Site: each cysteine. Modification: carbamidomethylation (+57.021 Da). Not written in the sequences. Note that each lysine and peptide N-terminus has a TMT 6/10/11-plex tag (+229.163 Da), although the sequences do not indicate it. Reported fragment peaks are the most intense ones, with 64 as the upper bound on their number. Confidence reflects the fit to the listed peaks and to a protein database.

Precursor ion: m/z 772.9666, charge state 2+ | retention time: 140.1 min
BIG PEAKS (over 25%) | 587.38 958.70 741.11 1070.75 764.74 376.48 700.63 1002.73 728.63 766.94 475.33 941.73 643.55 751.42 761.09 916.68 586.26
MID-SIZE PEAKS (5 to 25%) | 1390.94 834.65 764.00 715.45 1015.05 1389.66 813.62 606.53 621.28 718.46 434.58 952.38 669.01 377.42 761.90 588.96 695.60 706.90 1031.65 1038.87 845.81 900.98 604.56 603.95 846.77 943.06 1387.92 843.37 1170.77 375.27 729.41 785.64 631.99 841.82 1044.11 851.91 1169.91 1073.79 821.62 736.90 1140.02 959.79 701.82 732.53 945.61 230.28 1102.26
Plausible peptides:
1) LEDILQEVK	very strong, 99%
Precursor mass error: -2.6 ppm | Matched intensity: 36% | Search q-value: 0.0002 | Protein match: Isoform 3 of Kinesin-like protein KIF1B (Kif1b, Q60575-3) | Protein positions: 826-834 | Residues the ladder does not order: L1-E2
Fragment annotation: {"y1 +K": 376.48, "y2 +V": 475.33, "y3 +E": 604.56, "y4 +Q": 732.53, "y5 +L": 845.81, "y6 +I": 958.70, "y7 +D": 1073.79, "b3 +LED": 587.38, "b4 +I": 700.63, "b5 +L": 813.62, "b6 +Q": 941.73, "b7 +E": 1070.75, "b8 +V": 1169.91, "y4-17": 715.45, "p-18^2": 764.00, "b4 13C": 701.82, "y6 13C": 959.79}

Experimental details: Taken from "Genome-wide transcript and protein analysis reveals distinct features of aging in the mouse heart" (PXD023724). The sample was sourced from Mus musculus. Whole hearts lysed in SDS buffer, reduced/alkylated, methanol/chloroform precipitated, Lys-C/trypsin digested, TMT 10-plex labelled, basic reversed-phase fractionated into 24 fractions, LC-MS/MS on Orbitrap Fusion. Sample details: strain: Diversity Outbred; material: heart; mixed in run: 10 mice of ages 6, 12 and 18 months, both sexes. Protease used: trypsin. MS/MS on Orbitrap Fusion, fragmentation by CID. The fragment scans are low resolution (about ±0.5 m/z).